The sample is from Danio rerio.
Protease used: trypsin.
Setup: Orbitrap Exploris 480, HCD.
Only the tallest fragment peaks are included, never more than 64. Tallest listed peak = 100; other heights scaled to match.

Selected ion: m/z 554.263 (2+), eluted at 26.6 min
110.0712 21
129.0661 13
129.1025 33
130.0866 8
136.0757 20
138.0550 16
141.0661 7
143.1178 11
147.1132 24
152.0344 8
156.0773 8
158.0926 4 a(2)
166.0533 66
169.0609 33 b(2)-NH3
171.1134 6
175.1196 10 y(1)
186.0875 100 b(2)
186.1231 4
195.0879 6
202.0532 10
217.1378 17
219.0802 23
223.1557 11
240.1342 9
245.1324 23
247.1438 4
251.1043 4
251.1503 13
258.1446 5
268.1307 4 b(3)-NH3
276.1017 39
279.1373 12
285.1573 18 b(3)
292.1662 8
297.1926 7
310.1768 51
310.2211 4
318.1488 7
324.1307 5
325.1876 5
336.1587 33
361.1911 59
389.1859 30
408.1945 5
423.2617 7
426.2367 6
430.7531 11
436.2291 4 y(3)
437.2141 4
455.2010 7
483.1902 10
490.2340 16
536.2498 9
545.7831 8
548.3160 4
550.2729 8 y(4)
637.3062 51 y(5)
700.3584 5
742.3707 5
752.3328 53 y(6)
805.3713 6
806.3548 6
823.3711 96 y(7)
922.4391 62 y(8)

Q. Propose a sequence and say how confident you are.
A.
  GQVADSNFNR	secure